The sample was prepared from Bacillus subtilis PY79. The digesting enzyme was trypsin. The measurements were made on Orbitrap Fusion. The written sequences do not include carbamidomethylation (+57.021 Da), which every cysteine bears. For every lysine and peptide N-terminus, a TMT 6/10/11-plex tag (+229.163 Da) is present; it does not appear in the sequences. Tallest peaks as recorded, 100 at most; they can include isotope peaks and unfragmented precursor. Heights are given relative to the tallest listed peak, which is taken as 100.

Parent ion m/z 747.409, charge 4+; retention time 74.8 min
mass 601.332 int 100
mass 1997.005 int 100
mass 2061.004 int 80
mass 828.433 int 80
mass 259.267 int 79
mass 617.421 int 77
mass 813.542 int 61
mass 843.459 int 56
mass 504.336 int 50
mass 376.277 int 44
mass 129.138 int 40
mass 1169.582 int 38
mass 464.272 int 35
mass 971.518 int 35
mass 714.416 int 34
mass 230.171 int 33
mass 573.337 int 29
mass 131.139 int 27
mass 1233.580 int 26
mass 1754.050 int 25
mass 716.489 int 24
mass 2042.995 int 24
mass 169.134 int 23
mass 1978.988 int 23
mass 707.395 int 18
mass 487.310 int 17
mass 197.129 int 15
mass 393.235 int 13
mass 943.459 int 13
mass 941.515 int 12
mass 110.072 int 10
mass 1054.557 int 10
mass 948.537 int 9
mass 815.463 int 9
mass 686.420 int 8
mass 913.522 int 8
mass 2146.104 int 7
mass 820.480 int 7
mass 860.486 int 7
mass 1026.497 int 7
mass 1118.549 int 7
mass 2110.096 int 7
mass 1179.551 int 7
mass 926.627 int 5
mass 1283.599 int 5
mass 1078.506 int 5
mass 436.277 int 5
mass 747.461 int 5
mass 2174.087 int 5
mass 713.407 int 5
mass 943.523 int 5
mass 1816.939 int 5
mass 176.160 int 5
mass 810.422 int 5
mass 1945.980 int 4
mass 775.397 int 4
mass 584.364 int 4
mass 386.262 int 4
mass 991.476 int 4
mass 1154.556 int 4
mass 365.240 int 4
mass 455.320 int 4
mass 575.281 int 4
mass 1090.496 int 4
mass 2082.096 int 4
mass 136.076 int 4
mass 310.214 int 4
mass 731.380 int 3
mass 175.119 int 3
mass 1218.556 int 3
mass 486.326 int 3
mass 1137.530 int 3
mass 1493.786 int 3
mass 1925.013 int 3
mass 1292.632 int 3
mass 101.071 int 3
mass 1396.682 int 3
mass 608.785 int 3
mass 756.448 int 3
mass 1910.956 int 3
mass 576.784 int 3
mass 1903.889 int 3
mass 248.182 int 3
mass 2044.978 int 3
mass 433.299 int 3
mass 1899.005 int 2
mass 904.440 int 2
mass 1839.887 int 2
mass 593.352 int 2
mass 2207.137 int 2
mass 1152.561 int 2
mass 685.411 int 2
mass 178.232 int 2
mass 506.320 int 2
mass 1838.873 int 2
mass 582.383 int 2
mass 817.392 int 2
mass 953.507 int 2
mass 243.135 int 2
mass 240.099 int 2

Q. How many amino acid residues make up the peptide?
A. Peptide length = 19 residues.

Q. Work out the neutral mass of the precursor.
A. Take the m/z, subtract 1.00728, multiply what remains by 4, and you get 2985.607 Da.

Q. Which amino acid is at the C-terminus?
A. Lysine [K].

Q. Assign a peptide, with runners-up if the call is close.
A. YAHLEQM[+15.9949]DPKEEDIPVLQK (prob. 99%)

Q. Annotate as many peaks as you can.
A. immonium Q 101.07, immonium H 110.07, reporter 129.14, reporter 131.14, immonium Y 136.08, PV-28 internal 169.13, PV internal 197.13, whole tag 230.17, LE internal 243.14, IPV internal 310.21, a1 365.24, y1 376.28, b1 393.24, a2 436.28, PK internal 455.32, b2 464.27, y2-18 486.33, y2-17 487.31, y2 504.34, a3 573.34, PKE internal 584.36, b3 601.33, b8-17(2+) 608.79, y3 617.42, a4 686.42, PKEE internal 713.41, b4 714.42, y4 716.49, KEED internal 731.38, y5 813.54, a5 815.46, b17(3+) 828.43, b5 843.46, y6 926.63, PKEEDI internal 941.52, a6 943.52, b6-18 953.51, b6 971.52, b7-64 1054.56, b7 1118.55, b8-64 1169.58, b8 1233.58, y11 1754.05, b11 1816.94, b12 1945.98, b13-64 1997.01, b13-18 2043.00, b13 2061.00, b14-64 2110.10, a14 2146.10, b14 2174.09, b15-64 2207.14

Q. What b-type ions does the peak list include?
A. b1, b2, b3, b4, b5, b6, b7, b8, b11, b12, b13, b14 and b17.

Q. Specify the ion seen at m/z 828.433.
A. That peak, m/z 828.433, is b17(3+): the first 17 residues (YAHLEQMDPKEEDIPVL), charge 3+.

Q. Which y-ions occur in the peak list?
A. y1, y2, y3, y4, y5, y6 and y11.

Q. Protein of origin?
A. Uncharacterized protein YpgR (ypgR, P54169), residues 224 to 242.